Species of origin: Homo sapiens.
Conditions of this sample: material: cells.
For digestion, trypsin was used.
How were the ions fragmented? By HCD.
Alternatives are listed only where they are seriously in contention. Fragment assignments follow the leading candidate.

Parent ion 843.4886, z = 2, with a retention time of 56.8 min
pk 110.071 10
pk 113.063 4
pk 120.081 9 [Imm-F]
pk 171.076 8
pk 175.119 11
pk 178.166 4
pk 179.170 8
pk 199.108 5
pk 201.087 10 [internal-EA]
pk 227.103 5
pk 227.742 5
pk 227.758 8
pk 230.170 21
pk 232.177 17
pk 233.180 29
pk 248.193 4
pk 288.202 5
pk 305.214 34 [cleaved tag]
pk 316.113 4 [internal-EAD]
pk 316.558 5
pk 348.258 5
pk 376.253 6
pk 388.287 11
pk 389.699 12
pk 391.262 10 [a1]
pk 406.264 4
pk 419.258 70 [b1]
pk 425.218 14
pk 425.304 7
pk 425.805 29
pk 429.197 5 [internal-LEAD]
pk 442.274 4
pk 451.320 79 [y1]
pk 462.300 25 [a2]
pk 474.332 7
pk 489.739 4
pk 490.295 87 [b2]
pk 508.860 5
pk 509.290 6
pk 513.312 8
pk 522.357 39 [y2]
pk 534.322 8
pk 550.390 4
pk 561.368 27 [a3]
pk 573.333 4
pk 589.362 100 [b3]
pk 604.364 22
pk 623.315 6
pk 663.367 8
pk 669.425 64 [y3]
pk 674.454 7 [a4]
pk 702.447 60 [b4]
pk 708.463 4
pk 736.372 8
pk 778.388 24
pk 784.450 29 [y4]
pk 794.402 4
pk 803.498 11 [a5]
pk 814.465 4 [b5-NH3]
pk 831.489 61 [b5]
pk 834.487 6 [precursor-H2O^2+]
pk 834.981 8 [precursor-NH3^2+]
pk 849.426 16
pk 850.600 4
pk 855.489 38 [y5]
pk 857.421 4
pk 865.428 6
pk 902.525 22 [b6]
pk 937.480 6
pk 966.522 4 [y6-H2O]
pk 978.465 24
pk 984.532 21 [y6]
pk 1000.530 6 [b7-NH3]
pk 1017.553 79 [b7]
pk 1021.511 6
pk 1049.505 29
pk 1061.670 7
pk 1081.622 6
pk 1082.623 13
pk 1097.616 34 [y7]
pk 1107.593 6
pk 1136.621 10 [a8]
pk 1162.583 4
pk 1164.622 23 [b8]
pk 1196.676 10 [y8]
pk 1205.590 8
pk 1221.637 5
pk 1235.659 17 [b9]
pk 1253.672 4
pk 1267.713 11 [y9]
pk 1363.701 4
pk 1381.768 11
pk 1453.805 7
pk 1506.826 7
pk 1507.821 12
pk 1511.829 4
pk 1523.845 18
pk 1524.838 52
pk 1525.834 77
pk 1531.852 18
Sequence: (+304.21)-NAVLEADFAK(+304.21)
Estimated confidence: 99%
Calculated monoisotopic mass: 1684.9645 Da
Error: -1.1 ppm
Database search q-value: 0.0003
Protein match: Proteasome subunit beta type-7 (PSMB7, Q99436)
Taxon: Homo sapiens